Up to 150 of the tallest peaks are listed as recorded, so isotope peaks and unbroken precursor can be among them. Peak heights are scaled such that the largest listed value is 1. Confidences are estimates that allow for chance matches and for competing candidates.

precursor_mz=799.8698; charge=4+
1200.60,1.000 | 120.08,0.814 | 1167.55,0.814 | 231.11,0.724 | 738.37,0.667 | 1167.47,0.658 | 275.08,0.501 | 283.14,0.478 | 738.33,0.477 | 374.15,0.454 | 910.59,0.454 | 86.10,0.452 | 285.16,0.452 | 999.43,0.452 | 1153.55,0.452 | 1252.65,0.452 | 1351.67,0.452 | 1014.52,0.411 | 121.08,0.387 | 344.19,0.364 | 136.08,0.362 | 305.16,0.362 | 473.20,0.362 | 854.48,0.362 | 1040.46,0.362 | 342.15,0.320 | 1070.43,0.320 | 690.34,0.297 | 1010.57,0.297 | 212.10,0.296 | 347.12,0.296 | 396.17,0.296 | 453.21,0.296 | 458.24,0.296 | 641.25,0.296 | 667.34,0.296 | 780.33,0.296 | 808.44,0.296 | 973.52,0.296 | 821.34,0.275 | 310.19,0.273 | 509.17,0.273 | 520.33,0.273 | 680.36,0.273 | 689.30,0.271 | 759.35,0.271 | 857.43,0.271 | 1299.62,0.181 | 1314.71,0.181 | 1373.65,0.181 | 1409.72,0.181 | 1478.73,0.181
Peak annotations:
86.10,immonium L/I
120.08,immonium F
275.08,b2+
305.16,y2-NH3+
374.15,b3+
690.34,b12++
999.43,y8+
1373.65,b24++
Top candidate: NC[Carbamidomethyl]VVLSDIHIDIMDYIQPATC[Carbamidomethyl]TDAEFR (low, 60%); or another sequence or form (low, 40%)
Precursor neutral mass: 3195.450 Da

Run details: The sample was obtained from Homo sapiens. Peptides were produced with trypsin as the protease. Data were collected on TripleTOF 5600.